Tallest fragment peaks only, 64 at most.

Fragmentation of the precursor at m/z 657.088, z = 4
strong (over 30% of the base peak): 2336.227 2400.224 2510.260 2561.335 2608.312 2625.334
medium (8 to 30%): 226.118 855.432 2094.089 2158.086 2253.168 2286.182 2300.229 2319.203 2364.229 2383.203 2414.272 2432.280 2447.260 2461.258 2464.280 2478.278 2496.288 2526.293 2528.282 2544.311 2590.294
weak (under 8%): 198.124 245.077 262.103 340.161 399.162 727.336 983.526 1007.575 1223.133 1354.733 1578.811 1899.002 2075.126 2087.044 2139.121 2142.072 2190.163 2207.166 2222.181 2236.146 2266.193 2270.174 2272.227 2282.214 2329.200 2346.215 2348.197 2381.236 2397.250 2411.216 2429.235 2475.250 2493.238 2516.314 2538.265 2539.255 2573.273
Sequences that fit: {"PQNKAARLQISM[Oxidation]C[Carbamidomethyl]QKKAKEHNE": "confident"}
Theoretical neutral mass: 2624.3275 Da
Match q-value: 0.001
Taxon: Homo sapiens
Measured neutral mass: 2624.323 Da
Stretches of unproven order: A6-Q9, I10-M12, C13-Q14, A17-E19
Explained peaks: 198.124 is a2+, 226.118 is b2+, 245.077 is y2-NH3+, 262.103 is y2+, 340.161 is b3+, 399.162 is y3+, 727.336 is y6+, 855.432 is y7+, 983.526 is y8+, 1007.575 is b9+, 1354.733 is b12+, 1578.811 is b14-CH4SO+, 1899.002 is b16+, 2087.044 is y17+, 2094.089 is y18-CH4SO+, 2158.086 is y18+, 2222.181 is y19-CH4SO+, 2286.182 is y19+, 2300.229 is b20-CH4SO+, 2336.227 is y20-CH4SO+, 2346.215 is b20-H2O+, 2364.229 is b20+, 2383.203 is y20-NH3+, 2400.224 is y20+, 2414.272 is b21-CH4SO+, 2461.258 is b21-NH3+, 2464.280 is y21-CH4SO+, 2478.278 is b21+, 2510.260 is y21-H2O+, 2528.282 is y21+, 2625.334 is prec+

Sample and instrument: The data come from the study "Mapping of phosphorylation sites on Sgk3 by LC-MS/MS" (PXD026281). Sample source (organism): Homo sapiens. The study maps phosphorylation sites on recombinant human Sgk3 kinase purified from two expression hosts, insect Sf9 cells and human HEK 293T cells, to check stimulation loop, turn motif and hydrophobic motif phosphorylation. Each purified protein was digested with GluC and analysed by LC-MS/MS. Protease for the digest: Glu-C. Measurements were performed with Q Exactive as the instrument. Fragment peaks have been charge-reduced to 1+ wherever their charge could be determined.